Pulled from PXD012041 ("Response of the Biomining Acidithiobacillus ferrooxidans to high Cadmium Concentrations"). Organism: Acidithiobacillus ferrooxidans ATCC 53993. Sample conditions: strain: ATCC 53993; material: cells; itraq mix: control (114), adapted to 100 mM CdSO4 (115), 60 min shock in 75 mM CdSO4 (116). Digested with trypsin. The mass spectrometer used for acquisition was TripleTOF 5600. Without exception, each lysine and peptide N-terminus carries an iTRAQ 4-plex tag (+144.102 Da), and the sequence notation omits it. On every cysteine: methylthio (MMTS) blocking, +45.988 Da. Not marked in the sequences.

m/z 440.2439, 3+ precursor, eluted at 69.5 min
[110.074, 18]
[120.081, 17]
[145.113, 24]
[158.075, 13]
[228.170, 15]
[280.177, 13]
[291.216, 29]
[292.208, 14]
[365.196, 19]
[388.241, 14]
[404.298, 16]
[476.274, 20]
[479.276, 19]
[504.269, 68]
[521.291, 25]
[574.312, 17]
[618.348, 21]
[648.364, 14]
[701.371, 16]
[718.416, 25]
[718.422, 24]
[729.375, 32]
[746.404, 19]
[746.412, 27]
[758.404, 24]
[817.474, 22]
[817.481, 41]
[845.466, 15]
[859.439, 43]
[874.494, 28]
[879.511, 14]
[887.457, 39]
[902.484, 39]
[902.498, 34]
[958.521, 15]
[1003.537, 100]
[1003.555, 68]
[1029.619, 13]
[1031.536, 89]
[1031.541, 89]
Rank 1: GYRPQVGEVLG
Assignment confidence: very high
Mods: only the fixed ones
Elemental formula: C56[13C]3H95N16[15N]O17
Share of listed intensity explained: 42%
Cleavages seen: 7 of 10
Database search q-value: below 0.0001
Protein: Methionyl-tRNA formyltransferase (fmt, B5EJ84)
Protein positions: 303-313
Organism: Acidithiobacillus ferrooxidans
Observed mass: 1317.710 Da
Ions assigned: y7 (701.371), b2 (365.196), b3 (521.291), b4 (618.348), b5 (746.404), b6 (845.466), b7 (902.498), b8 (1031.541), b3-NH3 (504.269), b5-NH3 (729.375), a5 (718.416), a6 (817.481), a8 (1003.537)